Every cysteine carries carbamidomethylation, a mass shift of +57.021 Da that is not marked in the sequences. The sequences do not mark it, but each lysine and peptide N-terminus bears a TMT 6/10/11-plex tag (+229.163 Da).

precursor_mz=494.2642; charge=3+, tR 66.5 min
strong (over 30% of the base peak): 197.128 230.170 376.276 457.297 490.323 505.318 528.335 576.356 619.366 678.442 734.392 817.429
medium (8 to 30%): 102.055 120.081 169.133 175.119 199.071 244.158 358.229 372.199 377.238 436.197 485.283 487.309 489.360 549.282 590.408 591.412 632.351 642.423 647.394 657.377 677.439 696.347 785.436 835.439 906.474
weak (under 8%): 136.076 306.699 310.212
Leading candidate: QVAEQFLNM[Oxidation]R (0.99)
Modifications: oxidation on M9; Formula: C61[13C]4H106N17[15N]O19S; Precursor error: +0.1 ppm; Intensity explained: 30%; Protein: Ubiquinol-cytochrome c reductase core protein 2 (UQCRC2, A0ABI7YQ76); Organism: Felis catus; Measured neutral mass: 1479.771 Da; Order not fixed by the main ion series: N8-M9
Peak labels:
175.119 → y1
436.197 → y3
549.282 → y4
696.347 → y5
358.229 → b1
457.297 → b2
528.335 → b3
657.377 → b4
785.436 → b5
372.199 → y3-CH4SO
485.283 → y4-CH4SO
632.351 → y5-CH4SO
102.055 → imm. E
120.081 → imm. F
230.170 → cleaved tag

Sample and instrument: The sample derives from Felis catus. The sample: material: kidney medulla. Digestion: trypsin. The data come from Orbitrap Fusion Lumos.